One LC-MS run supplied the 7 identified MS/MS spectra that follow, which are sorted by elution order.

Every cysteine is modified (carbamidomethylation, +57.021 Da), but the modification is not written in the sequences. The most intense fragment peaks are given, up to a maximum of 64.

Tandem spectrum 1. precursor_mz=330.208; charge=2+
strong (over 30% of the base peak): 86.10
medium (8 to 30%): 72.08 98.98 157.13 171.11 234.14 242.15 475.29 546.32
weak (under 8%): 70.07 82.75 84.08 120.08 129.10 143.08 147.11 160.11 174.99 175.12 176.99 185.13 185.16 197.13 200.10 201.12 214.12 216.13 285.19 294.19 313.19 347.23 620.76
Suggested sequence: LAGALSK
Confidence: 99%
Identified fragments:
K-NH3 immonium: 84.08
L/I immonium: 86.10
y1-H2O: 129.10
y1: 147.11
a2: 157.13
b2: 185.13
int. AGA: 200.10
y4-NH3++: 201.12
y2-H2O: 216.13
y2: 234.14
b3: 242.15
a4: 285.19
b4: 313.19
y3: 347.23
y5: 475.29
y6: 546.32

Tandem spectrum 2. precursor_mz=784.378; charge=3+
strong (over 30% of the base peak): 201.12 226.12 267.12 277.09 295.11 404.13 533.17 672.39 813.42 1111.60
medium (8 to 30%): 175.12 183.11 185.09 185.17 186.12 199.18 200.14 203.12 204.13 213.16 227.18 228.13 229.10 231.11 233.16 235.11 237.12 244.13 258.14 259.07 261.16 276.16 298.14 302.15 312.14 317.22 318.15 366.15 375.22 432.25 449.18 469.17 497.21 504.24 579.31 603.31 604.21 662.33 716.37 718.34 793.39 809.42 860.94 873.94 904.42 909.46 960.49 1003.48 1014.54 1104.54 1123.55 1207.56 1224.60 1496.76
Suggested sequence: CIMEAEFDDKPDNLPSLVEK isolated at M+1
Confidence: 85%
Also possible: something else 15%
Identified fragments:
y2-H2O: 258.14
y2: 276.16
y3: 375.22
y6: 672.39
y9: 1014.54
y10: 1111.60

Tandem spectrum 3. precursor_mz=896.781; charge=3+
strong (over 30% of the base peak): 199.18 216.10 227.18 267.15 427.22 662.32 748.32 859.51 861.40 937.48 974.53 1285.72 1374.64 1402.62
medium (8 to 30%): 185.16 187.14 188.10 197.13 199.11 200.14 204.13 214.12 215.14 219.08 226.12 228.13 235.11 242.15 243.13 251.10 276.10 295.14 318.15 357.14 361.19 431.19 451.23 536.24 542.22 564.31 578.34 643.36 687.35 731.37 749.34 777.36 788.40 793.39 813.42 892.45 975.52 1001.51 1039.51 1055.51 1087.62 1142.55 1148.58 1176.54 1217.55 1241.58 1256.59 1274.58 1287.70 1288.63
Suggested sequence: DYTRPDLPSGDGQPTLDPAIAAAFAK isolated at M+1
Confidence: 90%
Identified fragments:
y2-H2O: 200.14
int. AAA: 214.12
a2: 251.10
int. PSGD: 357.14
int. AAAF: 361.19
int. PTLD: 427.22
b4: 536.24
y6: 578.34
y13++: 643.36
b6: 748.32
y17-NH3++: 813.42
y9: 859.51
b7: 861.40
y10: 974.53
b20++: 1055.51
y11: 1087.62
b11: 1217.55
b12: 1274.58
y13: 1285.72
a13: 1374.64
b13: 1402.62

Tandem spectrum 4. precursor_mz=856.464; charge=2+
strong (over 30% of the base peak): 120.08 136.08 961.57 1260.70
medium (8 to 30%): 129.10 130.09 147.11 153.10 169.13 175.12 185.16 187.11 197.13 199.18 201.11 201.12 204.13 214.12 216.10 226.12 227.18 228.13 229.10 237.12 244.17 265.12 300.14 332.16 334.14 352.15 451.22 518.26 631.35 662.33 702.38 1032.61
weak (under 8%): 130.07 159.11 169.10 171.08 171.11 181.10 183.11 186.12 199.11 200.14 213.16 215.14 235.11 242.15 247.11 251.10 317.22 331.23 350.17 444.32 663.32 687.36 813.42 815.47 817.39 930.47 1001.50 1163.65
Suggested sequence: VSYTPMAPGSYLIAIK isolated at M+1
Confidence: 99%
Identified fragments:
y1-H2O: 129.10
y1-NH3: 130.09
Y immonium: 136.08
y1: 147.11
a2: 159.11
b2-H2O: 169.10
b2: 187.11
int. APG: 226.12
int. PMA: 300.14
y3: 331.23
b3-H2O: 332.16
int. SYT-H2O: 334.14
b3: 350.17
int. SYT: 352.15
y4: 444.32
b4: 451.22
int. PGSYL: 518.26
int. PGSYLI: 631.35
y9: 961.57
y10: 1032.61
y11: 1163.65
y12: 1260.70

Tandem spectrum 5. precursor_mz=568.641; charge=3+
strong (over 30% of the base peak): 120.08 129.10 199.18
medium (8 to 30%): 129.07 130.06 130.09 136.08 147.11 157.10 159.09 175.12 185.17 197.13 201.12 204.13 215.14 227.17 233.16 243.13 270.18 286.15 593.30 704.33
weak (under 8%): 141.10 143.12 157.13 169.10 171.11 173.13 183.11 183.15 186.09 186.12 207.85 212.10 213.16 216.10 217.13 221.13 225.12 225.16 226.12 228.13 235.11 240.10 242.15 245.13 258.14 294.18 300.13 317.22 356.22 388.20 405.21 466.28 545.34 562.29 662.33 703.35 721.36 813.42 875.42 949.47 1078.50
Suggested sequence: GVLLEIEDLQGNQFK isolated at M+1
Confidence: 99%
Identified fragments:
F immonium: 120.08
a2: 129.10
y1-NH3: 130.09
y1: 147.11
b2: 157.10
int. VL-CO: 185.17
int. QG: 186.09
int. LL-CO: 199.18
int. VL: 213.16
int. LE-CO: 215.14
int. LE-H2O: 225.12
int. LL: 227.17
int. LQ: 242.15
int. LE: 243.13
b3: 270.18
y2: 294.18
int. QGN: 300.13
int. LLE: 356.22
y3-NH3: 405.21
y5: 593.30
y6-NH3: 704.33
y6: 721.36
y8: 949.47

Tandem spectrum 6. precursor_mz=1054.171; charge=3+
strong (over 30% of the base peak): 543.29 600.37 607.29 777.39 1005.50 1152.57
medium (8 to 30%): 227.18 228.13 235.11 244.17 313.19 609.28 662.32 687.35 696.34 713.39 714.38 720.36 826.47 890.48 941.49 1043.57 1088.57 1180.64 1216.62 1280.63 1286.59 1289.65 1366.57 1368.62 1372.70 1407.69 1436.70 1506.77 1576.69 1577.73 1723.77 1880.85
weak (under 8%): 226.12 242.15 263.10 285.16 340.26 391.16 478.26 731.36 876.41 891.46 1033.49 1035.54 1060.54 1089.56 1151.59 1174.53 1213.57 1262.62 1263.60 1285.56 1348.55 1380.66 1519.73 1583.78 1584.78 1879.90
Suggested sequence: YGYKPSPPN[Deamidated]GCGSPLFGVQFDIGIPSM[Oxidation]TR isolated at M+1
Confidence: 90%
Identified fragments:
int. VQ: 228.13
int. FD-CO: 235.11
int. FD: 263.10
int. GVQ: 285.16
int. KPS: 313.19
int. QFD: 391.16
y5-CH4SO: 543.29
y5: 607.29
b6: 696.34
y7-CH4SO: 713.39
y6: 720.36
y7: 777.39
y8: 890.48
y9: 1005.50
y10-CH4SO: 1088.57
y10: 1152.57
y11-H2O: 1262.62
y11-NH3: 1263.60
y11: 1280.63
b13-H2O: 1348.55
b13: 1366.57
y13: 1436.70
b15: 1576.69
y14: 1583.78
y14 isotope: 1584.78
b16: 1723.77
b18: 1879.90

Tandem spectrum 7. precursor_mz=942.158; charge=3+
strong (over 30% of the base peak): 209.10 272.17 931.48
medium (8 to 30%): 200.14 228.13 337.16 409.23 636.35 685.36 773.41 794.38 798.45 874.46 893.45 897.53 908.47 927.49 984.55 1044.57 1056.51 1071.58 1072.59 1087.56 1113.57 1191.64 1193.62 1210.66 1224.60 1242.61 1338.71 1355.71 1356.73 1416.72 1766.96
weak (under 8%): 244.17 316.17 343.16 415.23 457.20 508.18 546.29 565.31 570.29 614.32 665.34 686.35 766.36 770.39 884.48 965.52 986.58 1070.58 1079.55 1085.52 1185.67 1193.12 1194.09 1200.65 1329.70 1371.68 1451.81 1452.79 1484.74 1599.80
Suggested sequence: AHQNTLEVYPAFLFFLGTGGLHHPR isolated at M+2
Confidence: 99%
Identified fragments:
b2: 209.10
int. GGL: 228.13
y2: 272.17
int. PAF: 316.17
b3: 337.16
y3: 409.23
y4: 546.29
b6: 665.34
y7: 773.41
b7: 794.38
y8: 874.46
b8: 893.45
y9: 931.48
y17++: 965.52
y10: 1044.57
b9: 1056.51
y19++: 1079.55
y11: 1191.64
b11: 1224.60
y12: 1338.71
b12: 1371.68
y13: 1451.81
b13: 1484.74
y16: 1766.96

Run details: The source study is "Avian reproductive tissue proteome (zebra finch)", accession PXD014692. Organism of origin: Taeniopygia guttata. Gonads dounced in RIPA buffer, 150 µg protein run on NuPAGE gel, 4 molecular-weight fractions per sample, in-gel trypsin digestion, StageTip desalting; EASY-nLC 1200 C18 215-min gradient, Q Exactive HF Top20 DDA, MaxQuant LFQ. Experimental condition: run type: fraction series; extract: RIPA buffer protein extract, SDS-PAGE in-gel tryptic digest. Digestion enzyme: trypsin. Method used for fragmentation: HCD.